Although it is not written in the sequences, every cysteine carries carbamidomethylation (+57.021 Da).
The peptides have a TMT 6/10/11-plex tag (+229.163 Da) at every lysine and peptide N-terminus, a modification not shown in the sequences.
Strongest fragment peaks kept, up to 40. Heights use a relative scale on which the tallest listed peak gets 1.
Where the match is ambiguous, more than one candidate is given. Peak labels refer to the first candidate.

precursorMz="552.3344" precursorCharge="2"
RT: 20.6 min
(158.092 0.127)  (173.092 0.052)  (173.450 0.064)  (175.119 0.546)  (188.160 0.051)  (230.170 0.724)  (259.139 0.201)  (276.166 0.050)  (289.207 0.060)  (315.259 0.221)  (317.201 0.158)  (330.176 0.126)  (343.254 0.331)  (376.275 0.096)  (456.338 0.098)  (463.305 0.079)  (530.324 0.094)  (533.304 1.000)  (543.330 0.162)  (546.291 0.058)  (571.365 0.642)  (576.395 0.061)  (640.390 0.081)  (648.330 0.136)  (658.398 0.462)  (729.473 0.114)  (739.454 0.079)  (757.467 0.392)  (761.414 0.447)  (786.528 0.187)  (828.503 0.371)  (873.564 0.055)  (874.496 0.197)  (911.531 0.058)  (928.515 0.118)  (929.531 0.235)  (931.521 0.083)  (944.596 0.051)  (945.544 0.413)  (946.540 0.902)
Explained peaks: y1-NH3 at 158.092; AT internal at 173.092; y1 at 175.119; tag ion at 230.170; y2-NH3 at 259.139; y2 at 276.166; a1 at 315.259; y3-NH3 at 330.176; b1 at 343.254; b2 at 456.338; y5 at 533.304; precursor-H2O(2+) at 543.330; b3 at 571.365; b4-H2O at 640.390; y6 at 648.330; b4 at 658.398; a5 at 729.473; b5-H2O at 739.454; b5 at 757.467; y7 at 761.414; b6 at 828.503
Call: IIDSVATR
ID confidence: 99%
Modifications: only the fixed ones
Elemental formula: C45[13C]4H87N12[15N]O15
Backbone bonds with an ion: 7 of 7
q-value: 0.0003

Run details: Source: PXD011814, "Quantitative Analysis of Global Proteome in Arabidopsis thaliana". The sample originates from Arabidopsis thaliana. Recorded for this sample: material: seedling. Protease used: trypsin. Mass spectrometer Q Exactive, fragmentation HCD.